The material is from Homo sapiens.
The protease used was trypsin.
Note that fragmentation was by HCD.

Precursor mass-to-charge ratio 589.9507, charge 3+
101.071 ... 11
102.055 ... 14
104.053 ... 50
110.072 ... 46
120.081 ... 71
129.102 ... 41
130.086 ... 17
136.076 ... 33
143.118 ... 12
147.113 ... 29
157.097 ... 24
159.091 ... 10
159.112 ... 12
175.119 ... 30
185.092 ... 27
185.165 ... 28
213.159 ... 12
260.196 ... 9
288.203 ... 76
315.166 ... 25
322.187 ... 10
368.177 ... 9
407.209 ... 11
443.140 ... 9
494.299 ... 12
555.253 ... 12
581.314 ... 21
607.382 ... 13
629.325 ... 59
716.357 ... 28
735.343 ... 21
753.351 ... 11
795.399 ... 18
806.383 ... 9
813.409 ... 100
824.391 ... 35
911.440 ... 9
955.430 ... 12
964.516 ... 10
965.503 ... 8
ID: WPSPSPTAMPSPEDLR, confident
Modifications: none; Elemental formula: C78H118N20O25S; Calculated mass: 1766.8298 Da; Protein: Protein MENT (MENT, Q9BUN1); Location: 185-200
Marked peaks: 102.055 immonium E, 104.053 immonium M, 157.097 int. PS-CO, 159.091 immonium W, 175.119 y1, 185.092 int. PS, 288.203 y2, 315.166 y5^2, 407.209 y7^2, 555.253 b5, 629.325 y5, 716.357 y6, 735.343 b7-H2O, 753.351 b7, 795.399 y7-H2O, 806.383 b8-H2O, 813.409 y7, 824.391 b8, 955.430 b9